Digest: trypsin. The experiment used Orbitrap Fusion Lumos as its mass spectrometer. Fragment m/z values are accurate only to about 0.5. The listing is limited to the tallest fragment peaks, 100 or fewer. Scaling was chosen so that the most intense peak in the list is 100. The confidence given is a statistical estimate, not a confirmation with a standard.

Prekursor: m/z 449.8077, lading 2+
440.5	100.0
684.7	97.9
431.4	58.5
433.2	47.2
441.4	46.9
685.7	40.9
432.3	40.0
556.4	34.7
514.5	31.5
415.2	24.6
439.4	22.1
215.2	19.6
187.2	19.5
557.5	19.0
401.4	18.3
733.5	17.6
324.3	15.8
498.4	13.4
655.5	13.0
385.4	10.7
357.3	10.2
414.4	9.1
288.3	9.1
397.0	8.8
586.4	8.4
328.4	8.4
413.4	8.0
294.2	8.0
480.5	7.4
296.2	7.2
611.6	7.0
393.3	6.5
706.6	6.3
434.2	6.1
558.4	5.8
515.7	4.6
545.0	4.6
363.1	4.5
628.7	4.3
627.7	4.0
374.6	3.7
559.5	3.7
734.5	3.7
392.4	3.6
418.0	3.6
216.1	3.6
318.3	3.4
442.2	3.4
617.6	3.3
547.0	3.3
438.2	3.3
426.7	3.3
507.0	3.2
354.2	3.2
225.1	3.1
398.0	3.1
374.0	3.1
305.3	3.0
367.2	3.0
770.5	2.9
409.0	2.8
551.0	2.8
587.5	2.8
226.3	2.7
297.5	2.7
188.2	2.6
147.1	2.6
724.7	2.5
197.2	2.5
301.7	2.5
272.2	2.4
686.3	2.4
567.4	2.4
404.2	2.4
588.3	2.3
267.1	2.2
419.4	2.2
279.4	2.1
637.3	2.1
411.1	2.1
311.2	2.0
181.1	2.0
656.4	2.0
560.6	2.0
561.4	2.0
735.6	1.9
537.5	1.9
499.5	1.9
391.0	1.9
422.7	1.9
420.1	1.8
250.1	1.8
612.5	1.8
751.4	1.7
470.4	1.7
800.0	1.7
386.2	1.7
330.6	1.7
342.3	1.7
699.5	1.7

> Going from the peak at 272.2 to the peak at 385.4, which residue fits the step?
The gap equals 113.2 and corresponds to leucine or isoleucine (L/I), which has a residue mass of 113.1.

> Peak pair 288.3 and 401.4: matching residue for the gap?
The residue matching the gap of 113.1 is leucine or isoleucine (L/I), residue mass 113.1.

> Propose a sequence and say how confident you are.
TLGLILLR (99%)

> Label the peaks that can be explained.
a2 (187.2) | b2-H2O (197.2) | b2 (215.2) | b3 (272.2) | y2 (288.3) | b4-H2O (367.2) | b4 (385.4) | b4 M+1 (386.2) | y3 (401.4) | prec-H2O++ (440.5) | b5-H2O (480.5) | b5 (498.4) | b5 M+1 (499.5) | y4 (514.5) | y4 M+1 (515.7) | y6 (684.7) | y6 M+1 (685.7) | b7-H2O (706.6) | b7 (724.7)

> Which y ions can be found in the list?
y2, y3, y4 and y6.

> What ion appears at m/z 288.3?
You are looking at y2 at m/z 288.3, which corresponds to the last 2 residues (LR), charge 1+.

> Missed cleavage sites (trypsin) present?
None.